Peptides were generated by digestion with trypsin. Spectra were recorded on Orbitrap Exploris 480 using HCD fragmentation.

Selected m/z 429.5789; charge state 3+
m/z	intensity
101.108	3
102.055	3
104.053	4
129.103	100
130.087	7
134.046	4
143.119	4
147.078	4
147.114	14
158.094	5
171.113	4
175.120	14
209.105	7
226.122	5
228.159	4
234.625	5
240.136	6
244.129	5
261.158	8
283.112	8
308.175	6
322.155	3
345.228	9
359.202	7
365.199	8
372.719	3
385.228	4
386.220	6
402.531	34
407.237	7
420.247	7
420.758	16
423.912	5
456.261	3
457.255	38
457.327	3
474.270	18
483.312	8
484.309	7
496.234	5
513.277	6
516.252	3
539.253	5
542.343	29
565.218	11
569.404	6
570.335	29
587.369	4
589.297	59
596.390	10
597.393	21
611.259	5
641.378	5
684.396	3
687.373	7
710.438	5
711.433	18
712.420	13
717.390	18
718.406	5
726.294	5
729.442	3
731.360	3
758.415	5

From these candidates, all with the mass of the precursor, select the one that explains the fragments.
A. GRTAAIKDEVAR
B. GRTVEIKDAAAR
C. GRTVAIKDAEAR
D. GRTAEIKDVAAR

Candidate A.

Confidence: 0.99
Explained peaks:
immonium K 101.108
immonium E 102.055
b3(2+) 158.094
y1 175.120
int TAA-18 226.122
int TAA 244.129
y3 345.228
y6(2+) 359.202
b4 386.220
b8(2+) 407.237
parent-17(3+) 423.912
y4-18 456.261
b5 457.255
y4 474.270
a6 542.343
b6 570.335
y5 589.297
y6 717.390